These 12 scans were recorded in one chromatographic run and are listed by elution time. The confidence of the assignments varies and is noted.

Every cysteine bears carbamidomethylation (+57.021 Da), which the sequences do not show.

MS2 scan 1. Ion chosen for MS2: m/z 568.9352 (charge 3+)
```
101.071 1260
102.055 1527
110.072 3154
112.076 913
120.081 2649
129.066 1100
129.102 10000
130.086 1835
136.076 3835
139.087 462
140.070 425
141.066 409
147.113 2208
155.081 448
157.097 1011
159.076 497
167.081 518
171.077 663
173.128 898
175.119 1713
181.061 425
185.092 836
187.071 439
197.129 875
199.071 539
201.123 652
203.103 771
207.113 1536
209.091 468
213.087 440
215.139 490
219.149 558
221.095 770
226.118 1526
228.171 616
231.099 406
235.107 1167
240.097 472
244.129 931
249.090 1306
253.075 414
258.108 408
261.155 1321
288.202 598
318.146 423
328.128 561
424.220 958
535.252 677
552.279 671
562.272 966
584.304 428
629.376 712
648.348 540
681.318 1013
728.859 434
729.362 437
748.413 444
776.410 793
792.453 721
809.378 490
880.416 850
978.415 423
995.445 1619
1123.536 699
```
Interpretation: M[+15.9949]TSFVKDAQEQYNK 0.99
Explained peaks: 129.102 [y1-18], 136.076 [imm(Y)], 120.081 [imm(F)], 147.113 [y1], 130.086 [y1-17], 995.445 [y8], 102.055 [imm(E)], 261.155 [y2], 249.090 [b2], 101.071 [imm(Q)], 681.318 [y5], 562.272 [y9^2], 424.220 [y3], 244.129 [y2-17], 880.416 [y7], 185.092 [b2-64], 221.095 [a2], 1123.536 [y9], 535.252 [y4-17], 552.279 [y4], 809.378 [y6], 729.362 [y12^2 13C], 728.859 [y12^2], 978.415 [y8-17]

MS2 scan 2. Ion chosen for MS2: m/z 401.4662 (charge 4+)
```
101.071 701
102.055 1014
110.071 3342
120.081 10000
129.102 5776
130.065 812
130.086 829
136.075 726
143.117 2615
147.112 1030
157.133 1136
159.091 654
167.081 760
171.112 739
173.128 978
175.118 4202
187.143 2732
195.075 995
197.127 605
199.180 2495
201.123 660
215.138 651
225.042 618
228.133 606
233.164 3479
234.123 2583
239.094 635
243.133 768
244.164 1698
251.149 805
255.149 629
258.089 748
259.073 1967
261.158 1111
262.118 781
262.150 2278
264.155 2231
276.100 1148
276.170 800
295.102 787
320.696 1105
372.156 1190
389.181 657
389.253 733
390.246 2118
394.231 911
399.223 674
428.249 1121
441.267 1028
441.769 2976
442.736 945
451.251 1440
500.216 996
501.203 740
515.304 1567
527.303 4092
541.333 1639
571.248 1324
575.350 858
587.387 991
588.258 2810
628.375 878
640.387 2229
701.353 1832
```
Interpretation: QM[+15.9949]LEALNFLHSKR 0.99
Explained peaks: 120.081 [imm(F)], 175.118 [y1], 527.303 [y4], 233.164 [int FL-28], 110.071 [imm(H)], 234.123 [int NF-28], 264.155 [y4^2], 640.387 [y5], 390.246 [y3], 259.073 [b2-17], 451.251 [y7^2], 571.248 [b5-18], 372.156 [b3-17], 276.100 [b2], 261.158 [int FL], 320.696 [y5^2], 102.055 [imm(E)], 500.216 [b4-18], 442.736 [y7-17^2], 394.231 [y6^2], 251.149 [int LH], 262.118 [int NF], 243.133 [int LE], 258.089 [b2-18], 501.203 [b4-17], 101.071 [a1], 389.181 [b3], 215.138 [int LE-28], 255.149 [y4-18^2], 228.133 [int LN]

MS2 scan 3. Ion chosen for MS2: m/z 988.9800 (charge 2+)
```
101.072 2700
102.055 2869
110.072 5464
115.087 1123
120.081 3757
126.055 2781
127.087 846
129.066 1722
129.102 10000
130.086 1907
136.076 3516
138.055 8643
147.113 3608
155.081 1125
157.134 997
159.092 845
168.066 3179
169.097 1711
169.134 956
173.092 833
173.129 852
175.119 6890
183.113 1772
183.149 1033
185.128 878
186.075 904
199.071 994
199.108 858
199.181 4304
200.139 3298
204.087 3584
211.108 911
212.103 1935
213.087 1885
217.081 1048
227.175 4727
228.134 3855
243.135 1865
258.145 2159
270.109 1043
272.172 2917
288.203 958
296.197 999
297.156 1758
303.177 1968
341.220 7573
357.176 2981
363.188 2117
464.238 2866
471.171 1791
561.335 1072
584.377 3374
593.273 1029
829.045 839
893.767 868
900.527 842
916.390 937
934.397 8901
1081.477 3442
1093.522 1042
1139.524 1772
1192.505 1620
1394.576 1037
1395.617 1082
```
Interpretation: ILNLEGQQFPDEETSEK 0.99
Explained peaks: 129.102 [y1-18], 934.397 [y8], 341.220 [b3], 227.175 [b2], 199.181 [a2], 120.081 [imm(F)], 147.113 [y1], 1081.477 [y9], 357.176 [int NLE], 102.055 [imm(E)], 464.238 [y4], 101.072 [imm(Q)], 258.145 [y2-18], 363.188 [y3], 130.086 [y1-17], 471.171 [int PDEE], 1192.505 [y10-17], 593.273 [y5], 916.390 [y8-18]

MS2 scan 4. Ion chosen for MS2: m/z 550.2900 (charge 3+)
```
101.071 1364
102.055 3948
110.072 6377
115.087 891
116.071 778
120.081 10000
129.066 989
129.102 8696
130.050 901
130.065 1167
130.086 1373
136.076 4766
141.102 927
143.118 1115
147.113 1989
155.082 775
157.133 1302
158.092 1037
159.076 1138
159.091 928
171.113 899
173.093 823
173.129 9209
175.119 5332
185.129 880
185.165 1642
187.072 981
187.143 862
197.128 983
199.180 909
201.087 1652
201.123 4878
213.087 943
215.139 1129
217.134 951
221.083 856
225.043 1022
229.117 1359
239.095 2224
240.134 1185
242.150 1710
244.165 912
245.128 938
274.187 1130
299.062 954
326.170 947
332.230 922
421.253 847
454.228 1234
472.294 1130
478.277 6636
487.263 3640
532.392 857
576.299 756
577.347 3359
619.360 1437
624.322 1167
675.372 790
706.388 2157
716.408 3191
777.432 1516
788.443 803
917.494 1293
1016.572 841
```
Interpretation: ETLQLESAAEVGFVR 0.99
Explained peaks: 120.081 [imm(F)], 478.277 [y4], 175.119 [y1], 102.055 [a1], 577.347 [y5], 706.388 [y6], 777.432 [y7], 101.071 [imm(Q)], 454.228 [b4-18], 274.187 [y2], 158.092 [y1-17], 326.170 [b3-18], 213.087 [b2-18], 421.253 [y3]

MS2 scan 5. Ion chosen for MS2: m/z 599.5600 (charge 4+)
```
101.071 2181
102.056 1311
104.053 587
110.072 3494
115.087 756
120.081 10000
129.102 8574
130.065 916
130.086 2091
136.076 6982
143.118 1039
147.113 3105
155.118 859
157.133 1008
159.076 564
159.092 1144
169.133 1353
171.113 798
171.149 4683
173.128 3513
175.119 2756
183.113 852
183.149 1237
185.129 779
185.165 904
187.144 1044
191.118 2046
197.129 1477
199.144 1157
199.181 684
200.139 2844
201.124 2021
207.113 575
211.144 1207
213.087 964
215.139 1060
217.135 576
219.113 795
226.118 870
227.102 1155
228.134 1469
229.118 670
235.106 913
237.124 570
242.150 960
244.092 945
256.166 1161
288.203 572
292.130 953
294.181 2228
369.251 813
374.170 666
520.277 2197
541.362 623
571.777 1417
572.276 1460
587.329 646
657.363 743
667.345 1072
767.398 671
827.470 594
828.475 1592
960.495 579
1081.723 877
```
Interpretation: VVQDTYQIMKVEGHVFPEFK picked at isotope +1 0.90
Explained peaks: 120.081 [imm(F)], 129.102 [y1-18], 136.076 [imm(Y)], 171.149 [a2], 110.072 [imm(H)], 147.113 [y1], 294.181 [y2], 520.277 [y4], 101.071 [imm(Q)], 130.086 [y1-17], 102.056 [imm(E)], 199.144 [b2], 667.345 [y5], 374.170 [int FPE], 104.053 [imm(M)], 960.495 [y8]

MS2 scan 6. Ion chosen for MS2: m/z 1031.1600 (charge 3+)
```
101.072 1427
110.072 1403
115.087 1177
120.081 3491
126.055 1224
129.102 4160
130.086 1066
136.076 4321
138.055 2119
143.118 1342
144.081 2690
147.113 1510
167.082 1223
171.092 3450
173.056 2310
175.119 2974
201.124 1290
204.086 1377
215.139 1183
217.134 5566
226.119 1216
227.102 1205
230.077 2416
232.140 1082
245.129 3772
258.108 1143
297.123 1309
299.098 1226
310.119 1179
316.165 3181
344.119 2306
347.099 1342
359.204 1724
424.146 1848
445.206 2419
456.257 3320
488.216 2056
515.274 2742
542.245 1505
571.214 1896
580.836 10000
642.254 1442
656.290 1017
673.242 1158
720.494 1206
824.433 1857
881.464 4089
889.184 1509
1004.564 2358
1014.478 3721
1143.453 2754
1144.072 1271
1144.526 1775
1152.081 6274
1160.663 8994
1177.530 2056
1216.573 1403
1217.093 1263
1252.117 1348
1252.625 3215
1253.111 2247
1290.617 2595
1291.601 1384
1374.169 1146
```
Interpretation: DGGNPFAEPSELDNPFQDPAVIQHRPSR picked at isotope +1 0.85
Explained peaks: 580.836 [y10^2], 1160.663 [y10], 1152.081 [y20^2], 881.464 [y15^2], 245.129 [y2-17], 120.081 [imm(F)], 1252.625 [y22^2 13C], 316.165 [int PFA], 175.119 [y1], 445.206 [int PFAE], 230.077 [b3], 173.056 [b2], 344.119 [b4], 488.216 [int PFQD], 571.214 [b6-17], 824.433 [y14^2], 424.146 [b5-17], 359.204 [y3], 542.245 [int PSELD], 642.254 [b7-17], 101.072 [imm(Q)], 110.072 [imm(H)], 1252.117 [y22^2], 1374.169 [y24^2], 656.290 [int PSELDN]

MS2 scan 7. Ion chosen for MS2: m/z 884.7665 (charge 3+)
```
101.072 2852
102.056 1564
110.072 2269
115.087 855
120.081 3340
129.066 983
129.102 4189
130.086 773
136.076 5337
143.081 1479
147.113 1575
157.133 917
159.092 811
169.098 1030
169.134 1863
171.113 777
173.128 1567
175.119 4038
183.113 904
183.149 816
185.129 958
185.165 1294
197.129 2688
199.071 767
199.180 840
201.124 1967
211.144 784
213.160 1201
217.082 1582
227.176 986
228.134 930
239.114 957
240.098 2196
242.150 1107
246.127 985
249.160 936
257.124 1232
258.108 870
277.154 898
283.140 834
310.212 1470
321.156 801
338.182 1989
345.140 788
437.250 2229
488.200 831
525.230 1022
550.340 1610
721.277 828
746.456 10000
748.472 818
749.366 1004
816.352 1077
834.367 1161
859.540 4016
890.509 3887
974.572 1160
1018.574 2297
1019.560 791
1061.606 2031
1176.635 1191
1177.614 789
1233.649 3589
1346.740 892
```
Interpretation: AAASM[+15.9949]GDTLSEQQLGDSDIPVIVYR 0.99
Explained peaks: 746.456 [y6], 136.076 [imm(Y)], 175.119 [y1], 859.540 [y7], 1233.649 [y11], 101.072 [imm(Q)], 197.129 [int PV], 437.250 [y3], 240.098 [int EQ-18], 1061.606 [y9], 338.182 [y2], 201.124 [int LS], 169.134 [int PV-28], 550.340 [y4], 217.082 [int DT], 173.128 [int LS-28], 102.056 [imm(E)], 143.081 [b2], 310.212 [int IPV], 185.165 [int VI-28], 257.124 [int QQ], 213.160 [int VI], 1176.635 [y10], 834.367 [b9], 974.572 [y8], 242.150 [int QL], 816.352 [b9-18], 183.113 [int LS-18], 1346.740 [y12], 258.108 [int EQ], 115.087 [a2], 283.140 [b4-18], 721.277 [b8], 183.149 [int IP-28], 321.156 [y2-17], 345.140 [int SEQ], 211.144 [int IP], 171.113 [int LG], 199.071 [int DT-18]

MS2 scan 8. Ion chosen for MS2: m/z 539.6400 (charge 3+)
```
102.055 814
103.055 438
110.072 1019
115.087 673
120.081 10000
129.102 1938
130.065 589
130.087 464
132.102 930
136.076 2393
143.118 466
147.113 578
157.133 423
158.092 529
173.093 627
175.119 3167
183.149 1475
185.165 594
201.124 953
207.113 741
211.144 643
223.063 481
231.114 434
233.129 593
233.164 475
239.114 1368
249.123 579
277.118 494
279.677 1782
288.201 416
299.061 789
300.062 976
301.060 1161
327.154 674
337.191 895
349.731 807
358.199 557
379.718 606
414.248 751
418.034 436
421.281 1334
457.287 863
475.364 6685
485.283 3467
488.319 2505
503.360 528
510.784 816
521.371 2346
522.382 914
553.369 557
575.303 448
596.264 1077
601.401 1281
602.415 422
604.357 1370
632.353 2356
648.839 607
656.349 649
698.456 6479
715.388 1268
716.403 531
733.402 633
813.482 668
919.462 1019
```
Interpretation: RSVAAFTADPLSLLR 0.99
Explained peaks: 120.081 [imm(F)], 698.456 [y6], 485.283 [b5], 175.119 [y1], 488.319 [y4], 632.353 [b6], 183.149 [int PL-28], 604.357 [a6], 601.401 [y5], 715.388 [b7-18], 919.462 [b9], 201.124 [int LS], 457.287 [a5], 349.731 [y6^2], 414.248 [b4], 813.482 [y7], 211.144 [int PL], 733.402 [b7], 173.093 [int TA], 249.123 [int FT], 358.199 [b7-18^2], 158.092 [y1-17], 231.114 [int FT-18], 288.201 [y2]

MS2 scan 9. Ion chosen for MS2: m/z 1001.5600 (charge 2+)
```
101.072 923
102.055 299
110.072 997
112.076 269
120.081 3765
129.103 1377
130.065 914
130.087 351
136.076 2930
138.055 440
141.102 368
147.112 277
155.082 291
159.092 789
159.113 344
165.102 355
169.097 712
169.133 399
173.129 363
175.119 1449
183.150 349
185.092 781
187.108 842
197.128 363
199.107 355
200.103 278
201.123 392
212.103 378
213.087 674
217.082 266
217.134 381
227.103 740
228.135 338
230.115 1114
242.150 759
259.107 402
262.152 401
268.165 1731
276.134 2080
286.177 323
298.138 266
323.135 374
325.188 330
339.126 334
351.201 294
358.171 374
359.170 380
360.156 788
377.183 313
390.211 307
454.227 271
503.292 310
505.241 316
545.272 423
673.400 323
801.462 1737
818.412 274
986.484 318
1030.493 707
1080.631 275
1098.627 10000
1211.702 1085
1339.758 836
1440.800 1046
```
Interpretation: VSVFQTQLPSLGAGLLQSR picked at isotope +1 0.90
Explained peaks: 1098.627 [y11], 120.081 [imm(F)], 276.134 [int FQ], 801.462 [y8], 268.165 [b3-18], 175.119 [y1], 230.115 [int QT], 1211.702 [y12], 1440.800 [y14], 101.072 [imm(Q)], 187.108 [b2], 1339.758 [y13], 185.092 [int PS], 242.150 [int QL], 169.097 [b2-18], 262.152 [y2], 201.123 [int SL], 359.170 [int FQT-18], 212.103 [int QT-18], 358.171 [int QTQ], 173.129 [int SL-28], 159.113 [a2], 673.400 [y6], 286.177 [b3], 505.241 [int FQTQ], 377.183 [int FQT], 503.292 [y4], 390.211 [y3], 1080.631 [y11-18]

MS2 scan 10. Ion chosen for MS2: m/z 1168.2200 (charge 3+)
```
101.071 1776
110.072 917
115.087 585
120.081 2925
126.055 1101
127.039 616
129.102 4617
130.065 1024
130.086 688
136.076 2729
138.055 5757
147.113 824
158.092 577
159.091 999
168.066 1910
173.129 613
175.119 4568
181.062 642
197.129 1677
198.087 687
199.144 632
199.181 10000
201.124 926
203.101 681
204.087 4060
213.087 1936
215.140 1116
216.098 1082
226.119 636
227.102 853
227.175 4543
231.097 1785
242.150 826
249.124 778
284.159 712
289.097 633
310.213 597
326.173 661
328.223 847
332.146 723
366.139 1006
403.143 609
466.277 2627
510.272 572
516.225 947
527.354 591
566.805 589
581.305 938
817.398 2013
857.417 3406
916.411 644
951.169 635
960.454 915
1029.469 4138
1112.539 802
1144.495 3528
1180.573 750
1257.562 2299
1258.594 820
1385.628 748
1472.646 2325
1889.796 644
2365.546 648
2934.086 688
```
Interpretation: LITETNCQLWVVEEQSVSQIDGDFEDYKR picked at isotope +1 0.85
Explained peaks: 199.181 [a2], 175.119 [y1], 227.175 [b2], 1029.469 [y8], 1144.495 [y9], 857.417 [y6], 120.081 [imm(F)], 136.076 [imm(Y)], 466.277 [y3], 1472.646 [y12], 1257.562 [y10], 213.087 [int TE-18], 231.097 [int TE], 101.071 [imm(Q)], 197.129 [int IT-18], 215.140 [int IT], 216.098 [int TN], 159.091 [imm(W)], 516.225 [int NCQL], 581.305 [y4], 960.454 [b8], 328.223 [b3], 242.150 [int QL], 1385.628 [y11], 332.146 [int TET], 198.087 [int TN-18], 203.101 [int TE-28], 289.097 [int CQ], 199.144 [int VV], 310.213 [b3-18], 158.092 [y1-17]

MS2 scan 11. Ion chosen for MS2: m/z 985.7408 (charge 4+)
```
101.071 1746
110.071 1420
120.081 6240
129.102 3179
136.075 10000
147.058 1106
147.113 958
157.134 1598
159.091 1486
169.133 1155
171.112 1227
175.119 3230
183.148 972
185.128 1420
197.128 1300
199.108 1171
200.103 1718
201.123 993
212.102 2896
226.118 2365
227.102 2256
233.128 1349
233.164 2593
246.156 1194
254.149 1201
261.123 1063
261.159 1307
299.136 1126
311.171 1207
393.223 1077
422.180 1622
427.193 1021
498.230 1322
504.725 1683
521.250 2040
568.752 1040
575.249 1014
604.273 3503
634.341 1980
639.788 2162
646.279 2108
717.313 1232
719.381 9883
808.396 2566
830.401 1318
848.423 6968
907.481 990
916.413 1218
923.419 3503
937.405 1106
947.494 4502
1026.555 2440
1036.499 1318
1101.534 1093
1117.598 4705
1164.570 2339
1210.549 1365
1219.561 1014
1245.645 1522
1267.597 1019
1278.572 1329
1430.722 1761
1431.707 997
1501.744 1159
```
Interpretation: FIGNPFTPLHCAIINDHGNCASLLLGAIDSSIVSCR 0.90
Explained peaks: 848.423 [b15^2], 120.081 [imm(F)], 923.419 [y8], 175.119 [y1], 233.164 [a2], 808.396 [y7], 1164.570 [y11], 521.250 [y4], 634.341 [y5], 422.180 [y3], 110.071 [imm(H)], 1210.549 [b22-17^2], 1036.499 [y9], 261.159 [b2], 1267.597 [b11-17]

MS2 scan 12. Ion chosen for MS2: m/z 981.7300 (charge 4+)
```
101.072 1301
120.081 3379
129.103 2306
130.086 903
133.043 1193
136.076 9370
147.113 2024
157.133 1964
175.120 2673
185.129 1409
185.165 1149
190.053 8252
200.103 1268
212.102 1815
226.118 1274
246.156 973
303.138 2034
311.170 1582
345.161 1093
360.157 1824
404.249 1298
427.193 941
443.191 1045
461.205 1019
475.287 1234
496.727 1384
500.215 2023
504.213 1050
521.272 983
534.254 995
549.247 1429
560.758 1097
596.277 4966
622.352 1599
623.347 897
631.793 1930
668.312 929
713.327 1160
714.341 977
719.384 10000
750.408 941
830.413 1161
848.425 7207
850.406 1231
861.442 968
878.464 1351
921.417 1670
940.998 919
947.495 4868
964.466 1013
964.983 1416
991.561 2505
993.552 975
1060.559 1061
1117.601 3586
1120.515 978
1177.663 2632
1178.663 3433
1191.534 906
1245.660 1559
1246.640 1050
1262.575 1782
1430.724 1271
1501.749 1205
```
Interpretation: ALCGFTEAAAQAAYLVGVSDPNSQAGQQGLVEPTQFAR picked at isotope +1 0.35 or ALCGFTEAAAQAAYLVGVSDPN[+0.9840]SQAGQQGLVEPTQFAR 0.35 or ALCGFTEAAAQAAYLVGVSDPNSQ[+0.9840]AGQQGLVEPTQFAR 0.15
Explained peaks, taking the likeliest candidate: 719.384 [y6], 136.076 [imm(Y)], 848.425 [y7], 947.495 [y8], 1117.601 [y10], 120.081 [imm(F)], 175.120 [y1], 157.133 [a2], 212.102 [int PN], 1262.575 [b13], 921.417 [b9], 1245.660 [y11], 549.247 [b5], 185.129 [b2], 101.072 [imm(Q)], 1430.724 [y13], 200.103 [int AQ], 1501.749 [y14], 133.043 [imm(C(cam))], 830.413 [y7-18], 345.161 [b3], 1060.559 [y9], 964.466 [y18^2], 1120.515 [b11], 246.156 [y2], 427.193 [int PNSQ], 1191.534 [b12]

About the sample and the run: This sample is of Homo sapiens origin. Sample conditions: material: peripheral blood mononuclear cells; treatment: untreated control; extract: cytoplasmic proteins; method: LC-MS/MS, Q Exactive. Digestion was done with trypsin. How were the ions fragmented? By HCD.